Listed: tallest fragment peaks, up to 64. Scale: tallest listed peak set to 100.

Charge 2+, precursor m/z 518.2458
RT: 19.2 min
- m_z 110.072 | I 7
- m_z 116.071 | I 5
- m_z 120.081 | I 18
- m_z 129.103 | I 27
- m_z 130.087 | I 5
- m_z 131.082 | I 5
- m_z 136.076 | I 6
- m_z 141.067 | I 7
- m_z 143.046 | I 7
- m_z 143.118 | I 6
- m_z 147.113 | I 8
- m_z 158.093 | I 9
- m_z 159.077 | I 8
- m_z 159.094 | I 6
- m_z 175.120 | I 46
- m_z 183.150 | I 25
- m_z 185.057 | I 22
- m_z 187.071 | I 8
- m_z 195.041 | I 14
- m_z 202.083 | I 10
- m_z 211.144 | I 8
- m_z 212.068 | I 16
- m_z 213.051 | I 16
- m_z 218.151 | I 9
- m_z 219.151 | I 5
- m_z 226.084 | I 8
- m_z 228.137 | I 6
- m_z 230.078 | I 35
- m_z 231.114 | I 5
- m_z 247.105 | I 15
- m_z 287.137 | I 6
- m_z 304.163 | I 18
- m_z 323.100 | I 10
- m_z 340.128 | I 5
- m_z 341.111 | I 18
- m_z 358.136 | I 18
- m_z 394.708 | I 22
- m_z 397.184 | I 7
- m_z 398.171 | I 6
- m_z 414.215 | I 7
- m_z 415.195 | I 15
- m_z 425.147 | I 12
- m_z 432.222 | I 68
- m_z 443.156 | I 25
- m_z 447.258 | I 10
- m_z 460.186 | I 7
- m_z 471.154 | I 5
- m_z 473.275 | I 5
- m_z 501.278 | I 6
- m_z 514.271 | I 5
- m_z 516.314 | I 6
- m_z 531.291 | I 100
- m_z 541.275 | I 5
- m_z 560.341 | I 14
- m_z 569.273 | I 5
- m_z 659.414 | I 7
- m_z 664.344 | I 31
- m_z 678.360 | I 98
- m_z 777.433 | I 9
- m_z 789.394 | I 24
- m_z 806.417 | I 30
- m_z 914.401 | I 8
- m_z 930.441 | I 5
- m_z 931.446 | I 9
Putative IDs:
1) DNQFVQER 99%
Mass error: -1.0 ppm
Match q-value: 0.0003
Precursor neutral mass: 1034.477 Da
Residues whose order the peaks leave open: D1-N2
Matched peaks: 531.291 -> y4+ | 678.360 -> y5+ | 432.222 -> y3+ | 175.120 -> y1+ | 230.078 -> b2+ | 806.417 -> y6+ | 789.394 -> y6-NH3+ | 394.708 -> y6-H2O++ | 341.111 -> b3-NH3+ | 120.081 -> imm(F) | 358.136 -> b3+ | 304.163 -> y2+ | 212.068 -> b2-H2O+ | 213.051 -> b2-NH3+ | 415.195 -> y3-NH3+ | 202.083 -> a2+ | 158.093 -> y1-NH3+ | 414.215 -> y3-H2O+ | 287.137 -> y2-NH3+ | 228.137 -> int. VQ | 340.128 -> b3-H2O+

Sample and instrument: The digestion used trypsin. Fragmentation method: HCD.